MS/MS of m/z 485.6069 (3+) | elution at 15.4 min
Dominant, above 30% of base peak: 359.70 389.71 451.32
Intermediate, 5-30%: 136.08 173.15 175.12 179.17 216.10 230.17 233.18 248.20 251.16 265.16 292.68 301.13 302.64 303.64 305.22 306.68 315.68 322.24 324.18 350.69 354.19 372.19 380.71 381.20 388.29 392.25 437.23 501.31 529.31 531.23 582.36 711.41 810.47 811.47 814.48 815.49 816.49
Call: [TMTpro]-SHTNEMK[TMTpro] [0.99]
PTMs: a TMTpro tag on the N-terminus and a TMTpro tag on K7
Formula: C49[13C]14H105N13[15N]4O19S
Precursor error: +9.9 ppm
Intensity explained: 30%
Cleavages seen: 6 of 6
Source protein: Serine/threonine-protein kinase Nek4 (Nek4, Q9Z1J2)
Location: 652-658
Neutral mass: 1453.799 Da
Order taken from the database: none
Annotation:
265.16 → b2++
305.22 → cleaved tag
306.68 → b3-H2O++
315.68 → b3++
392.25 → b1
437.23 → b5++
451.32 → y1
501.31 → a2
529.31 → b2
582.36 → y2
711.41 → y3

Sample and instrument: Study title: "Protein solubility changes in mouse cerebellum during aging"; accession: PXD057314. Organism of origin: Mus musculus. Experimental condition: run type: fraction series; material: cerebellum; fraction: 64. Protease for the digest: trypsin. MS/MS on Orbitrap Exploris 480, fragmentation by HCD.